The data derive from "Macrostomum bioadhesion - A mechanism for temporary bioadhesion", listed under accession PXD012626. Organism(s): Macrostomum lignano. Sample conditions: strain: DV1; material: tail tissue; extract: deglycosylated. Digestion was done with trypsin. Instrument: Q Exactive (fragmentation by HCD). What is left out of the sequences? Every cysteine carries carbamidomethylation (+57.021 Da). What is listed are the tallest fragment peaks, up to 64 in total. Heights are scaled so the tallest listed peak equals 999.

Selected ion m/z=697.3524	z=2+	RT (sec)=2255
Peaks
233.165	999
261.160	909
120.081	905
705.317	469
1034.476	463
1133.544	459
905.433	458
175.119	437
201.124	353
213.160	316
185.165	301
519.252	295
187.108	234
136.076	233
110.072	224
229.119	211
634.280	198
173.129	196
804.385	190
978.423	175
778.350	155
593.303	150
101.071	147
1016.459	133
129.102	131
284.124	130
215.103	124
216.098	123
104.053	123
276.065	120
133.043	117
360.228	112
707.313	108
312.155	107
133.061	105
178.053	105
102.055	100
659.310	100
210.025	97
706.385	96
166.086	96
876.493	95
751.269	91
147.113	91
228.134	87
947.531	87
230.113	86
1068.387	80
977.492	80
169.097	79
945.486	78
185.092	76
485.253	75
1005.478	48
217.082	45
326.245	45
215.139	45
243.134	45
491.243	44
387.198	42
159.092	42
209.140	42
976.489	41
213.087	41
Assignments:
101.071	imm(Q)
102.055	imm(E)
120.081	imm(F)
173.129	internal-TV-CO
175.119	y1
185.165	internal-LV-CO
201.124	internal-TV
213.160	internal-LV
216.098	internal-QS
217.082	internal-SE
229.119	internal-VE
233.165	a2
261.160	b2
360.228	b3
519.252	y4
634.280	y5
705.317	y6
804.385	y7
905.433	y8
1016.459	y9-H2O
1034.476	y9
1133.544	y10
Likeliest peptide: FLVETVADQSER
Match confidence: very strong
PTMs: none | Formula: C60H96N16O22 | Precursor error: +1.2 ppm | Matched intensity: 65% | Cleavages seen: 8 of 11 | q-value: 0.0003 | Neutral mass: 1392.690 Da | Residues the ladder does not order: F1-L2, Q9-E11